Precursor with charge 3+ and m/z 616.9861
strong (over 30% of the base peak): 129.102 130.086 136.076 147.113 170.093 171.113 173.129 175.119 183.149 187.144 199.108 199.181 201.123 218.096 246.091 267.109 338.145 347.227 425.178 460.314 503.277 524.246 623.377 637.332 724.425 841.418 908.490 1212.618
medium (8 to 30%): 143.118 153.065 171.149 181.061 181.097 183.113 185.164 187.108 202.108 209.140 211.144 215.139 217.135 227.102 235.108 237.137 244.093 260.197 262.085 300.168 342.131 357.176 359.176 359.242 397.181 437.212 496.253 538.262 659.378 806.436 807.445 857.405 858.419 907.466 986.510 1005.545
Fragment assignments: 129.102: y1-H2O | 130.086: y1-NH3 | 136.076: imm Y | 147.113: y1 | 173.129: a2 | 183.113: b2-H2O | 201.123: b2 | 260.197: y2 | 338.145: internal AEH | 342.131: internal PED | 347.227: y3 | 425.178: internal SAEH | 437.212: internal AEHV | 460.314: y4 | 538.262: b5 | 623.377: y5 | 637.332: b6 | 724.425: y6 | 986.510: y8 | 1212.618: y10
Peptide: LSAEHVPEDFTYLSLK (almost certain, 99%)
PTMs: none; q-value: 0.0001; Observed mass: 1847.936 Da

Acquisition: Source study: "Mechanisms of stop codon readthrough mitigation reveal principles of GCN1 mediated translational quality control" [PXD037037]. Organisms in this study: Caenorhabditis elegans and Homo sapiens. Peptides were generated by digestion with trypsin. Instrument: Q Exactive HF (fragmentation by HCD).